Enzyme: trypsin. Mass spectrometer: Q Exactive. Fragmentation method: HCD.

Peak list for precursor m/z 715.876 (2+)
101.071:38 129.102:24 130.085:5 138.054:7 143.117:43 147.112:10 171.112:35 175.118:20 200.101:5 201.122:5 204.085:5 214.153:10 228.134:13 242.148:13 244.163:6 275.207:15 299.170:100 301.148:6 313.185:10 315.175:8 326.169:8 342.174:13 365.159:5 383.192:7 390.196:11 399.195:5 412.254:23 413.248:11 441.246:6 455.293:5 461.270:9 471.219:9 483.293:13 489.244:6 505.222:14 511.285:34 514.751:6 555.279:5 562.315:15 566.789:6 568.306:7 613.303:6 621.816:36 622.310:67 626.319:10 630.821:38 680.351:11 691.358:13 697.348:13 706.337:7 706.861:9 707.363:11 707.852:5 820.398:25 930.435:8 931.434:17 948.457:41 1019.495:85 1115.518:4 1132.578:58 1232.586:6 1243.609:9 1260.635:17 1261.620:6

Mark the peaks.
y1 147.11, y2 275.21, y4 461.27, y5 562.32, y6 691.36, y7 820.40, y8 948.46, y9 1019.50, y10 1132.58, y10 2+ 566.79, y11 1260.64, y11 2+ 630.82, y12 2+ 680.35, b2 171.11, b3 299.17, b4 412.25, b5 483.29, y1-H2O 129.10, y1-NH3 130.09, y8-NH3 931.43, y11-NH3 1243.61, y11-H2O 2+ 621.82, y11-NH3 2+ 622.31, a2 143.12, a5 455.29, p-NH3 2+ 707.36, int AQ 200.10, int QL-CO 214.15, int VQ 228.13, int QL 242.15, int QLA 313.19, int QLAQ 441.25, Imm-Q 101.07

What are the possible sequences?
1. AVQLAQEETGEKK	confident

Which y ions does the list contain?
y1, y2, y4, y5, y6, y7, y8, y9, y10, y11 and y12.

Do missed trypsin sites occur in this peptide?
The count is 1, after K12.

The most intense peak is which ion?
Peak m/z 299.170 -> b3: the first 3 residues (AVQ), charge 1+.